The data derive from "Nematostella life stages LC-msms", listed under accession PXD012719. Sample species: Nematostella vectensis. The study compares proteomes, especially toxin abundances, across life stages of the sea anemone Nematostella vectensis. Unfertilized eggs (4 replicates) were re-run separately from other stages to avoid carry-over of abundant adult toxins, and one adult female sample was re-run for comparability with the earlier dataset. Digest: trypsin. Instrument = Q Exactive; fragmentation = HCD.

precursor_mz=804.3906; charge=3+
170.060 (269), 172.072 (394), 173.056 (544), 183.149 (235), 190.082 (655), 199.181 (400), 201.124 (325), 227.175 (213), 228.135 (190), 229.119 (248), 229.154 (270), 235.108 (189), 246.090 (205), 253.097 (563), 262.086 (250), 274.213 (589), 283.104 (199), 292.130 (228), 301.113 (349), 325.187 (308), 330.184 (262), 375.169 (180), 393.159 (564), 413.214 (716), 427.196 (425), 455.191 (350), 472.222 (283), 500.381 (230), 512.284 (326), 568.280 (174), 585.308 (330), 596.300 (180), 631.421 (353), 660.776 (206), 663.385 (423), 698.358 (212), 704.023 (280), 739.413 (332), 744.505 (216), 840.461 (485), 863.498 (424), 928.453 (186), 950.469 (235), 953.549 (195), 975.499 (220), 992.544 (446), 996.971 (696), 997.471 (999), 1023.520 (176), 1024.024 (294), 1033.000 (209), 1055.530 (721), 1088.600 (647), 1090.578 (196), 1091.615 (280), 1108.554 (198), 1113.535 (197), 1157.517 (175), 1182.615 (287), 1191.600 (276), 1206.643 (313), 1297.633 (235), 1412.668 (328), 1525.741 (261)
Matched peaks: 660.776 -> b11++; 663.385 -> y5+; 863.498 -> y7+; 992.544 -> y8+; 1091.615 -> y9+; 1206.643 -> y10+
Sequence: WM[Oxidation]ENSDKANLDVESLLQQFK
Probability: 0.90
Lower-ranked matches: -
Modifications: oxidation on M2; Chemical formula: C105H163N27O36S; Calculated mass: 2410.1475 Da; Precursor error: +1.0 ppm; Matched intensity: 10%; Cleavages seen: 5 of 19; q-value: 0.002; Organism: Nematostella vectensis; Measured neutral mass: 2410.150 Da; Residues the ladder does not order: W1-L10, S14-L15, L16-K20
Probable co-eluting peptide: DGQPLNM[Oxidation]ILDDGGDLTNLVHEK, charge 3, m/z 804.06; its peaks: 173.056 -> b2+; 301.113 -> b3+; 413.214 -> y3+; 512.284 -> y4+; 739.413 -> y6+; 840.461 -> y7+; 953.549 -> y8+; 1113.535 -> b10+; 1182.615 -> y11+; 1412.668 -> y13+